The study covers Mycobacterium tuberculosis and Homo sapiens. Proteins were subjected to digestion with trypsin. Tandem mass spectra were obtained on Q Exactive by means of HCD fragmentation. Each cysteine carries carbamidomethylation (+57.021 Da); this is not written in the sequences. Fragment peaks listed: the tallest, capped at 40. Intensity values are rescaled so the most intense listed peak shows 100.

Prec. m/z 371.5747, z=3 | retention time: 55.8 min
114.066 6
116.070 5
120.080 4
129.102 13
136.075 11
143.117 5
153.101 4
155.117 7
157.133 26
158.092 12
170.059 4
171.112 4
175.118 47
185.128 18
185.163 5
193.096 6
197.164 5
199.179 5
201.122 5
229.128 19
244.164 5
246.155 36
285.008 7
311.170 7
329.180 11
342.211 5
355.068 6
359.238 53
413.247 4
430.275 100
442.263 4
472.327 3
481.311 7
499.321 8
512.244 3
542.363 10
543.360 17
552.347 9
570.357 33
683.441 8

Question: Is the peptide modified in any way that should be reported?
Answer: Nope.

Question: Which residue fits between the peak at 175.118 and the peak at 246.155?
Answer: The observed gap, 71.037, agrees with the residue mass of alanine (A), 71.037.

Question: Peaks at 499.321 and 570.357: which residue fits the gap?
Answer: A gap of 71.036 fits alanine (A), residue mass 71.037.

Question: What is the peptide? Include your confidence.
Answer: KLLGSALALAR, confident

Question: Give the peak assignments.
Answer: {"LG-CO internal": 143.117, "AL-CO internal": 157.133, "y1-NH3+": 158.092, "LG internal": 171.112, "y1+": 175.118, "AL internal": 185.128, "y2-NH3+": 229.128, "y2+": 246.155, "LGSA internal": 329.180, "y3-NH3+": 342.211, "y3+": 359.238, "y4-NH3+": 413.247, "y4+": 430.275, "b5-H2O+": 481.311, "b5+": 499.321, "a6+": 542.363, "y5+": 543.360, "b6-H2O+": 552.347, "b6+": 570.357, "b7+": 683.441}

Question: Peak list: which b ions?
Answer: b5, b6 and b7.